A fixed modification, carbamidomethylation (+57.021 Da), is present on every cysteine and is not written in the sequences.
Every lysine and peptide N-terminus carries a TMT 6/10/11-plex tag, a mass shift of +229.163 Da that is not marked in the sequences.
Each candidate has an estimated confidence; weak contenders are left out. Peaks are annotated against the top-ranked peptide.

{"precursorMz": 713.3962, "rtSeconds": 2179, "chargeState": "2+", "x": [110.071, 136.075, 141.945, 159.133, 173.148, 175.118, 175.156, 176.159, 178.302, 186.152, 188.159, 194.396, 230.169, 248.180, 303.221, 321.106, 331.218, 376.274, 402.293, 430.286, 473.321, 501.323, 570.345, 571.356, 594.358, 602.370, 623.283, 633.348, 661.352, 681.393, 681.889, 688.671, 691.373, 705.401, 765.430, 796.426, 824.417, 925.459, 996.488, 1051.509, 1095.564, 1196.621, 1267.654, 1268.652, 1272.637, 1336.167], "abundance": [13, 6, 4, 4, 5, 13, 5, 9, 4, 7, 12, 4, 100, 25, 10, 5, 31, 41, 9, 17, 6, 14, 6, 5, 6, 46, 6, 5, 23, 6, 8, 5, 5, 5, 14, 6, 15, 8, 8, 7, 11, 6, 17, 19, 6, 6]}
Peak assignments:
376.274 → y1
602.370 → y3
765.430 → y4
925.459 → y5
996.488 → y6
1095.564 → y7
331.218 → b1
430.286 → b2
501.323 → b3
661.352 → b4
824.417 → b5
303.221 → a1
402.293 → a2
473.321 → a3
796.426 → a5
136.075 → immonium Y
230.169 → cleaved tag
Putative peptide: TVACYPEK
P(correct): 0.99
Could also be: none
PTMs: only the fixed ones
Error: +2.7 ppm
Bond coverage: 6 of 7
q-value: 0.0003
Precursor neutral mass: 1424.778 Da

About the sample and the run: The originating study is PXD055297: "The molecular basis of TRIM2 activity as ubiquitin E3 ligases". The study's record names Homo sapiens and Mus musculus. The sample: method: TMT isobaric labelling, high pH reversed-phase fractionation, nanoLC-MS/MS DDA; fraction: fraction 11. Cleaved with trypsin. Dissociation method: HCD.